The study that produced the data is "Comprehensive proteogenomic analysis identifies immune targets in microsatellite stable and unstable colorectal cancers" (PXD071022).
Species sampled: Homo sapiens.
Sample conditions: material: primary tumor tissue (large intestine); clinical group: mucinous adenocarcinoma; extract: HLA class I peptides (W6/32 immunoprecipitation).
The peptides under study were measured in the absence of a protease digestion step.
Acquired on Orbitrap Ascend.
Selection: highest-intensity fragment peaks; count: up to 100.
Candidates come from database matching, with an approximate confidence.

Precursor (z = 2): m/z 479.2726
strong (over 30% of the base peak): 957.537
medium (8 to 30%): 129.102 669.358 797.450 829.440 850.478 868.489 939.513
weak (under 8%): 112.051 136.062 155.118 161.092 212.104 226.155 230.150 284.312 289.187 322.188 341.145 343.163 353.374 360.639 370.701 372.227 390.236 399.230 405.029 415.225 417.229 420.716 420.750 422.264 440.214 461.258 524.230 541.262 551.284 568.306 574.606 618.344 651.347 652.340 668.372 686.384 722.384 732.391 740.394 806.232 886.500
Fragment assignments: 161.092 is y2, 212.104 is int PN, 226.155 is b2, 230.150 is int TK, 289.187 is y3, 322.188 is b3-H2O, 341.145 is int PNE, 343.163 is int NEV, 372.227 is y4-H2O, 390.236 is y4, 399.230 is b7++, 415.225 is y8++, 440.214 is int PNEV, 541.262 is int PNEVT, 551.284 is b5-NH3, 568.306 is b5, 618.344 is y6, 651.347 is b6-H2O, 669.358 is b6, 732.391 is y7, 797.450 is b7, 829.440 is y8, 850.478 is b8-H2O, 868.489 is b8, 957.537 is precursor
ID: KPNEVTKAA
Confidence: 0.99
Next best: n/a
Chemical formula: C41H72N12O14
Monoisotopic mass: 956.5291 Da
Protein match: Monocarboxylate transporter 1 (SLC16A1, P53985)
Protein positions: 473-481